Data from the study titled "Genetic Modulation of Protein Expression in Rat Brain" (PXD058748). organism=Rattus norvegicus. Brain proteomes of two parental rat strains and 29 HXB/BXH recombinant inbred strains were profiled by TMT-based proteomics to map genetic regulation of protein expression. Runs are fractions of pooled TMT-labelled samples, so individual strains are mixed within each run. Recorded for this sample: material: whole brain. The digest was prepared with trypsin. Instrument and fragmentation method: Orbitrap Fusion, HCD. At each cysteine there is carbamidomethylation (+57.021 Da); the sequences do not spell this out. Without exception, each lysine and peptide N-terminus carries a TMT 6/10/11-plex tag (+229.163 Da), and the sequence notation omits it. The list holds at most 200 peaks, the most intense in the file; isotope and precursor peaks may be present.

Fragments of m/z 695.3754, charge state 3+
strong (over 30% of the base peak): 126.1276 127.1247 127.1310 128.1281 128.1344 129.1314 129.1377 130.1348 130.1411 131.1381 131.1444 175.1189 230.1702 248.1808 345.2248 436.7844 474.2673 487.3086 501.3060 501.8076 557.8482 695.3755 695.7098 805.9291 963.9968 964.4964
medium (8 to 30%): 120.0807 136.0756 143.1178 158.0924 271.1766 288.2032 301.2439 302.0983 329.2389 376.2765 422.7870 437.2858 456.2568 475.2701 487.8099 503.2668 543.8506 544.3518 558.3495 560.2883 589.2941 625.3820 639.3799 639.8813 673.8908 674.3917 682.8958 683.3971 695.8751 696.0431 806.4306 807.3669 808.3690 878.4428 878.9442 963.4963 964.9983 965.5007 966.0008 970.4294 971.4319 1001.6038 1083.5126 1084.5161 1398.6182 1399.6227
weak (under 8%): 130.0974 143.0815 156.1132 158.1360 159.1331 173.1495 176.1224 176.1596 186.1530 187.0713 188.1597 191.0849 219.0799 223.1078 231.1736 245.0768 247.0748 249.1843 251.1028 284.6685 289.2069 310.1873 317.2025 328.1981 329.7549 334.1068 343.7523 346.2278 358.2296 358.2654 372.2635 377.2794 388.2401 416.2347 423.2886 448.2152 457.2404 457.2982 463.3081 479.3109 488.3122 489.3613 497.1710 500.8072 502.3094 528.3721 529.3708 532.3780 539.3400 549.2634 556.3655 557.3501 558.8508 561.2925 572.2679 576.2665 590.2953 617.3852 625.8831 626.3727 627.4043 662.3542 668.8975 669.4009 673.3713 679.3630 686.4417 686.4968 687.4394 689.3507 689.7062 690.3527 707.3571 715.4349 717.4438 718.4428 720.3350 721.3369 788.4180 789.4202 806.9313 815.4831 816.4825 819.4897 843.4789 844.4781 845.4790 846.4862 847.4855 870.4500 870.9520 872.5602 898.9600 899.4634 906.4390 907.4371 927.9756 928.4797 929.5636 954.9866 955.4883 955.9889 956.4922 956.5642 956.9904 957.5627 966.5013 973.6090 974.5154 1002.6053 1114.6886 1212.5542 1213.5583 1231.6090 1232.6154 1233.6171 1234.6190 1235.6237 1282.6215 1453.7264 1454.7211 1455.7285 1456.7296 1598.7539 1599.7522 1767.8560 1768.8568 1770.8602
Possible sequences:
- VKGEEIYSMDEGIR 99%
Modifications: only the fixed ones | Formula: C85[13C]8H152N20[15N]2O29S | Precursor error: +0.9 ppm | Cleavages seen: 13 of 13 | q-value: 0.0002 | Protein's organism: Rattus norvegicus | Order taken from the database: none
Peak assignments: 501.3060 (b5^2+); 474.2673 (y4); 230.1702 (cleaved tag); 128.1344 (tag reporter); 129.1377 (tag reporter); 130.1348 (tag reporter); 130.1411 (tag reporter); 129.1314 (tag reporter); 126.1276 (tag reporter); 128.1281 (tag reporter); 127.1310 (tag reporter); 131.1381 (tag reporter); 131.1444 (tag reporter); 175.1189 (y1); 127.1247 (tag reporter); 695.7098 (p^3+ isotope); 695.3755 (p^3+); 345.2248 (y3); 501.8076 (b5^2+ isotope); 557.8482 (b6^2+); 436.7844 (b4^2+); 805.9291 (b10^2+); 806.4306 (b10^2+ isotope); 639.3799 (b7^2+); 970.4294 (y8); 136.0756 (Imm-Y); 682.8958 (b8^2+); 807.3669 (y7); 639.8813 (b7^2+ isotope); 558.3495 (b6^2+ isotope); 158.0924 (y1-17); 475.2701 (y4 isotope); 301.2439 (a1); 683.3971 (b8^2+ isotope); 329.2389 (b1); 673.8908 (b8-18^2+); 1083.5126 (y9); 437.2858 (b4^2+ isotope); 1001.6038 (b5); 971.4319 (y8 isotope); 674.3917 (b8-18^2+ isotope); 878.9442 (y13^2+ isotope); 456.2568 (y4-18); 1398.6182 (y12); 696.0431 (p^3+ 2nd isotope); 288.2032 (y2); 808.3690 (y7 isotope); 589.2941 (y5); 1084.5161 (y9 isotope); 271.1766 (y2-17); 302.0983 (internal-DEG); 878.4428 (y13^2+); 1399.6227 (y12 isotope); 328.1981 (y3-17); 1002.6053 (b5 isotope); 343.7523 (b2^2+); 720.3350 (y6); 1212.5542 (y10); 872.5602 (b4); 973.6090 (a5); 231.1736 (cleaved tag isotope); 334.1068 (internal-SMD); 346.2278 (y3 isotope); 806.9313 (b10^2+ 2nd isotope); 1213.5583 (y10 isotope); 673.3713 (internal-KGEE); 1114.6886 (b6); 245.0768 (internal-DE); 372.2635 (b3^2+); 502.3094 (b5^2+ 2nd isotope); 898.9600 (b12^2+); 870.4500 (b11^2+); 870.9520 (b11^2+ isotope); 899.4634 (b12^2+ isotope); 187.0713 (internal-GE); 457.2404 (y4-17); 223.1078 (internal-YS-28); 289.2069 (y2 isotope); 191.0849 (internal-SM-28); 176.1224 (y1 isotope); 251.1028 (internal-YS); 572.2679 (y5-17); 219.0799 (internal-SM); 721.3369 (y6 isotope); 247.0748 (internal-MD); 497.1710 (internal-YSMD); 686.4968 (b2); 558.8508 (b6^2+ 2nd isotope); 590.2953 (y5 isotope); 689.7062 (p-17^3+)